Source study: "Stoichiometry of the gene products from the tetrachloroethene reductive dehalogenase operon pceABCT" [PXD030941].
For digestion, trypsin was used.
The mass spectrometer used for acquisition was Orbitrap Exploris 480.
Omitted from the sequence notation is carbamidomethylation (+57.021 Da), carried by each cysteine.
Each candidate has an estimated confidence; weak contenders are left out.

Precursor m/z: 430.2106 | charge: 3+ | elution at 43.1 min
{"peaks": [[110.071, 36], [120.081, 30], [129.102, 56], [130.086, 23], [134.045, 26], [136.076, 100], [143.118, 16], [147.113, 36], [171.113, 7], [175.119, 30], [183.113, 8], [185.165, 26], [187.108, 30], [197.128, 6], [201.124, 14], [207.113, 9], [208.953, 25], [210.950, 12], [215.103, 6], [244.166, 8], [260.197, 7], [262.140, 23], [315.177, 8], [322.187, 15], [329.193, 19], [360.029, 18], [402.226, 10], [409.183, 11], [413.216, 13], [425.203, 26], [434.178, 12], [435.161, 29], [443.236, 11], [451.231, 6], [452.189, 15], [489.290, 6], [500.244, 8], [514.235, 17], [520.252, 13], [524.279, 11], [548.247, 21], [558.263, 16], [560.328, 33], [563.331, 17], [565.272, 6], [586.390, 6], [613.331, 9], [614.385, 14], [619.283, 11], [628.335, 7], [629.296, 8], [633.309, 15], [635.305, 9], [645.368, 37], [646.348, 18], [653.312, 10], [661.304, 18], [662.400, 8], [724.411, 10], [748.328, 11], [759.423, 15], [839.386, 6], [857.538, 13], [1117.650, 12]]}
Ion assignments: immonium H = 110.071, y1-H2O = 129.102, y1-NH3 = 130.086, immonium Y = 136.076, y1 = 147.113, y2 = 262.140, y3 = 425.203, b4-H2O = 434.178, b4-NH3 = 435.161, b4 = 452.189, b5-NH3 = 548.247, b5 = 565.272, b6-NH3 = 619.283, y5-H2O = 635.305, y5 = 653.312, b7-NH3 = 748.328
Likeliest peptide: QAHDIAEVYDK (secure, 99%)
Molecular formula: C56H85N15O20 | Calculated monoisotopic mass: 1287.6095 Da | Explained intensity: 38% | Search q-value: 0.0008